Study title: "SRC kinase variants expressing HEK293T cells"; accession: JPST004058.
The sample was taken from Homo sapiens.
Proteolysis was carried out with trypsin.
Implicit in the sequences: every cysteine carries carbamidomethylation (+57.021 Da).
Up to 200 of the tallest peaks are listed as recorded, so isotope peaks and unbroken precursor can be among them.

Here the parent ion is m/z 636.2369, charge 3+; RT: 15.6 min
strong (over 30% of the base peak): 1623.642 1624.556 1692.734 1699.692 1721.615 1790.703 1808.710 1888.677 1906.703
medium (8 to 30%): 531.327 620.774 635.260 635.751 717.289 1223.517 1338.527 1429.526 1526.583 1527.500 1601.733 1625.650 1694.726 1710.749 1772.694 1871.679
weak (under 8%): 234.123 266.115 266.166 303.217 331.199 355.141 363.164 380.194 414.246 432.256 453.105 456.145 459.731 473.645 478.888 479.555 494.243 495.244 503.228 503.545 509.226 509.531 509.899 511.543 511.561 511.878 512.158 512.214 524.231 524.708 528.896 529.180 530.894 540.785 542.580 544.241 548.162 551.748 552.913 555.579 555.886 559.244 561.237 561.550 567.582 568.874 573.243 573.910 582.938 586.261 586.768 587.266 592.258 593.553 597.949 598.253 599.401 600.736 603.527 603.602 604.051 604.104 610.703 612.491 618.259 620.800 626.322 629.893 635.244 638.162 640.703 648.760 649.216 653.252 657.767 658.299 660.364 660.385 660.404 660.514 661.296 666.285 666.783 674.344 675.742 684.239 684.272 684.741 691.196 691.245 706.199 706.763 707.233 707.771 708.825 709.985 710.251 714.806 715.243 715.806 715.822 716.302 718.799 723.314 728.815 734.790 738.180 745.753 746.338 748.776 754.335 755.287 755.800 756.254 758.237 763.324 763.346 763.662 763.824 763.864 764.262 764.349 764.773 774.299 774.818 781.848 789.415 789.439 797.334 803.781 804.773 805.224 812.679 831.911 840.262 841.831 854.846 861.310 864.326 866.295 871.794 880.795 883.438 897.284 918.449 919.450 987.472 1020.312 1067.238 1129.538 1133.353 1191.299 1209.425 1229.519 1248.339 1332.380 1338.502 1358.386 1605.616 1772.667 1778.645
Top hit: QGPPCS(ph)DS(ph)EEEVERK
Conf.: secure
Modified residues: phosphorylation on S6 and phosphorylation on S8; Monoisotopic mass: 1905.6853 Da; Intensity explained: 36%; Bond coverage: 13 of 14; Species: Homo sapiens; Neutral mass: 1905.689 Da
Explained peaks:
- 1721.615: y13
- 1623.642: y13-H3PO4
- 1906.703: parent
- 1624.556: y12
- 1526.583: y12-H3PO4
- 1527.500: y11
- 1429.526: y11-H3PO4
- 531.327: y4
- 432.256: y3
- 764.262: y11++
- 861.310: y13++
- 684.239: y10++
- 380.194: b4
- 593.553: y14+++
- 1778.645: y14
- 918.449: y7
- 789.415: y6
- 363.164: b4-NH3
- 266.115: b3-NH3
- 600.736: y9++
- 919.450: y7 isotope
- 684.741: y10++ isotope
- 266.166: y4++
- 414.246: y3-H2O
- 459.731: y7++
- 871.794: b14-H2O++
- 303.217: y2
- 660.364: y5
- 675.742: y10-NH3++
- 987.472: y8-H3PO4
- 551.748: y9-H3PO4++
- 880.795: b14++
- 707.233: b6
- 494.243: y8-H3PO4++
- 803.781: y12-H2O++
- 805.224: b7-NH3
- 355.141: internal PPC
- 1020.312: b9-H3PO4
- 1358.386: b11-H2O